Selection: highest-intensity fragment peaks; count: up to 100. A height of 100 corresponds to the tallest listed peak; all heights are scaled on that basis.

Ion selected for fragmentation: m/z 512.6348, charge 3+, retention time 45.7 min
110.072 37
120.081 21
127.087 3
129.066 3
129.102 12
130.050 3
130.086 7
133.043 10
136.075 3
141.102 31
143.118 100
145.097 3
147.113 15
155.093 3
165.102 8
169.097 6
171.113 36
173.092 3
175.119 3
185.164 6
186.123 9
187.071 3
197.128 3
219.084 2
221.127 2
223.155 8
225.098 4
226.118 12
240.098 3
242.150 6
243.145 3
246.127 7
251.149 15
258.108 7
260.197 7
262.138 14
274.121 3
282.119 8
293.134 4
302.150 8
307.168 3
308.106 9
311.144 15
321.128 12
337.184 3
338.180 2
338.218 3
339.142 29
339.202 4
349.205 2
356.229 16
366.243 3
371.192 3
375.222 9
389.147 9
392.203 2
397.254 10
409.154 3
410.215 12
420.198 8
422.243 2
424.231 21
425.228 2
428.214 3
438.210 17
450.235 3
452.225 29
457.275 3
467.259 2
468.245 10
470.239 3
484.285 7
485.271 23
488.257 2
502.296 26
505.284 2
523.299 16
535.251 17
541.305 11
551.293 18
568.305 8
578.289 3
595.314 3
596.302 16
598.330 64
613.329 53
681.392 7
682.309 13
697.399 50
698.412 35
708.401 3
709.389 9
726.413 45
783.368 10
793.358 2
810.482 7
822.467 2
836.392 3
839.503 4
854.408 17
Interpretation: K[+57.0215]GLEQLLVGGSHLK 0.50; or [+57.0215]-KGLEQLLVGGSHLK 0.40
Positional isomers that this scan does not fully resolve.
Protein: Collagen alpha-1(VI) chain (COL6A1, P12109)
Species: Homo sapiens
Labelled peaks (first sequence): immonium H = 110.072, y1-18 = 129.102, y1-17 = 130.086, y1 = 147.113, b2-17 = 226.118, b2 = 243.145, y2 = 260.197, int GSH = 282.119, b5(2+) = 307.168, int SHL = 338.180, b3-18 = 338.218, int GGSH = 339.142, b3-17 = 339.202, y7(2+) = 349.205, b3 = 356.229, int LEQ = 371.192, y3 = 397.254, int GLEQ = 428.214, a4 = 457.275, b4-18 = 467.259, b4-17 = 468.245, y4 = 484.285, b4 = 485.271, y5-18 = 523.299, y5 = 541.305, b5-18 = 595.314, b5-17 = 596.302, y6 = 598.330, b5 = 613.329, y7 = 697.399, b6-18 = 708.401, b6-17 = 709.389, b6 = 726.413, y8 = 810.482, b7-17 = 822.467, b7 = 839.503

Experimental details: Biological source: Homo sapiens. Conditions of this sample: material: skin, forearm (sun-exposed). Proteolytic enzyme: trypsin. Spectrometer: LTQ Orbitrap Velos.